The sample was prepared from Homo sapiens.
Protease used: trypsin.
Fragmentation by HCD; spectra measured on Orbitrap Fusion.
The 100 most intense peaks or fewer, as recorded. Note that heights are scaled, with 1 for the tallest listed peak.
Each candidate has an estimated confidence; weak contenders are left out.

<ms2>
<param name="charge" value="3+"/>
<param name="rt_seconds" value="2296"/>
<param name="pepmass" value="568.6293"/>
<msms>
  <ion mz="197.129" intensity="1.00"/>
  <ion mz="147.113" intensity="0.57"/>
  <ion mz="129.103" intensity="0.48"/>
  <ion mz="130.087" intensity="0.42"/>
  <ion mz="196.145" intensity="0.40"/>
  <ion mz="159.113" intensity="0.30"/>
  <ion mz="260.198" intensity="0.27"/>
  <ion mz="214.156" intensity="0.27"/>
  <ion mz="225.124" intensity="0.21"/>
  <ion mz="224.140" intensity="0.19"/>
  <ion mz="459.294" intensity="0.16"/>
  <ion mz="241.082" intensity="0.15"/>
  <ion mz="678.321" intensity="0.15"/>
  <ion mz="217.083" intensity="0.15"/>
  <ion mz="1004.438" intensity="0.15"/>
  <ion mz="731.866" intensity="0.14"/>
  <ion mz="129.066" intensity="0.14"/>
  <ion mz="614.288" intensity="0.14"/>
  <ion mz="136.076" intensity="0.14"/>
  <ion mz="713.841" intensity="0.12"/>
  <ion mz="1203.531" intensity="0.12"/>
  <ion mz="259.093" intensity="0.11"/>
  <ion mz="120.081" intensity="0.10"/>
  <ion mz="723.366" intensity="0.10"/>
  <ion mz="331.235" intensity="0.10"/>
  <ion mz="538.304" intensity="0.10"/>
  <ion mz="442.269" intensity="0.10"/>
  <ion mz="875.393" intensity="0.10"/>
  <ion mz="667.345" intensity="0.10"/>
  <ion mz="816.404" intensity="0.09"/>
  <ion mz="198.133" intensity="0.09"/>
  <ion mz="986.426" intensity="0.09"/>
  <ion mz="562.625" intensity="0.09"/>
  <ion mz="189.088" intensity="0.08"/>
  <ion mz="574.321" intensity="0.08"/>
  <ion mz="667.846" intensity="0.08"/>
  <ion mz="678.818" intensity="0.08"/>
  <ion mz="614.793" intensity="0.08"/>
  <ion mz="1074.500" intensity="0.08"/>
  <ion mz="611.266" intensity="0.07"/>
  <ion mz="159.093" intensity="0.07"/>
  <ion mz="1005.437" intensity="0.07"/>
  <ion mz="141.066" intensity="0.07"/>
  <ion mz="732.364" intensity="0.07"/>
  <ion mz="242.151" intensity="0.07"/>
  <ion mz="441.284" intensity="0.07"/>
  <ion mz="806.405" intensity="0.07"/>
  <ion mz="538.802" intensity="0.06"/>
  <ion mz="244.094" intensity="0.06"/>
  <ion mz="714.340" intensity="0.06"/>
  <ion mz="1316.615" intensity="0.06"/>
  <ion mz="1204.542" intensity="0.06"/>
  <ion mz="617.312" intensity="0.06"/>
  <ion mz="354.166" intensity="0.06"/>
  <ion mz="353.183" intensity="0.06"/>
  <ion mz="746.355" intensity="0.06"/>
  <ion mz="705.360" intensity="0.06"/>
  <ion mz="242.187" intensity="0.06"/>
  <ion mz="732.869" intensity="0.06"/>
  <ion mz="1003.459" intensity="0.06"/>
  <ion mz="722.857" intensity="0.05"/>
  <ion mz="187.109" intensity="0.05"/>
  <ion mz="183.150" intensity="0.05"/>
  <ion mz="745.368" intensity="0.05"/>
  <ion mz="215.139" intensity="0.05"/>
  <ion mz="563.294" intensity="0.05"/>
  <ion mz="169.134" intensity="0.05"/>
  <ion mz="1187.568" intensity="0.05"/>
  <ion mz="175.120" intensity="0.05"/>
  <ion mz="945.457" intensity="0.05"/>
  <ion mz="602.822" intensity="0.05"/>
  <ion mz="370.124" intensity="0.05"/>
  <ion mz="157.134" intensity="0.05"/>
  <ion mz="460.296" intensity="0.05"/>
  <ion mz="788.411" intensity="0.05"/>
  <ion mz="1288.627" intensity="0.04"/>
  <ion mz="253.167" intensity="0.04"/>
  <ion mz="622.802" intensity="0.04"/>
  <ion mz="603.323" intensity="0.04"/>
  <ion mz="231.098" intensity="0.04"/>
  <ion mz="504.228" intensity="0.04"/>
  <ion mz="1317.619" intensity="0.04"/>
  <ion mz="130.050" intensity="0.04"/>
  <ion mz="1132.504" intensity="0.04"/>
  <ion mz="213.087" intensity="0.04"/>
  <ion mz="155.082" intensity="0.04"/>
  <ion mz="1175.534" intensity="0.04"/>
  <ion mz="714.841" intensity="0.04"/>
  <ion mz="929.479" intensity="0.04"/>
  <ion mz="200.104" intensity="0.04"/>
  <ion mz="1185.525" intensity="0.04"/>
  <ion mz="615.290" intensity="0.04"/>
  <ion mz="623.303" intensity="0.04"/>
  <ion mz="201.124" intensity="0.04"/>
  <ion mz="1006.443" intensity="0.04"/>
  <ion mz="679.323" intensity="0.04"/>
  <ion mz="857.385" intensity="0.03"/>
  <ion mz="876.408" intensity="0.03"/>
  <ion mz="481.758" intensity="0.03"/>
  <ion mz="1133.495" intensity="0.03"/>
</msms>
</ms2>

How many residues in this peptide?
Peptide length = 14 residues.

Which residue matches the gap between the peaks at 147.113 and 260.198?
The gap is 113.085, which matches leucine or isoleucine (L/I), residue mass 113.084.

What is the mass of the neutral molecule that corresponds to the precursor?
(m/z − 1.00728) × 3 = 1702.866 Da.

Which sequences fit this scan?
QLEEELRTMDQALK (99%)

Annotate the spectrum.
y1: 147.113
y1-H2O: 129.103
y1-NH3: 130.087
y2: 260.198
a2: 214.156
b2-NH3: 225.124
b2-H2O: 224.140
y4: 459.294
b11-H2O++: 678.321
y12++: 731.866
b10-H2O++: 614.288
b12-H2O++: 713.841
y3: 331.235
y9++: 538.304
y4-NH3: 442.269
y11++: 667.345
precursor-H2O+++: 562.625
y5: 574.321
y11++ isotope: 667.846
b11-H2O++ isotope: 678.818
b10-H2O++ isotope: 614.793
b5-H2O: 611.266
y12++ isotope: 732.364
b2: 242.151
y4-H2O: 441.284
y7: 806.405
y9++ isotope: 538.802
b12-H2O++ isotope: 714.340
b3-NH3: 354.166
y6++: 353.183
y6: 705.360
y2-H2O: 242.187
y12++ 2nd isotope: 732.869
y12-H2O++: 722.857
y10++: 602.822
y4 isotope: 460.296
y13++: 788.411
y10++ isotope: 603.323
int RTMD: 504.228
b12-H2O++ 2nd isotope: 714.841
b10-H2O++ 2nd isotope: 615.290
b11-H2O++ 2nd isotope: 679.323
y8++: 481.758

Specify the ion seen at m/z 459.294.
m/z 459.294 is identified as y4, representing the last 4 residues (QALK), charge 1+.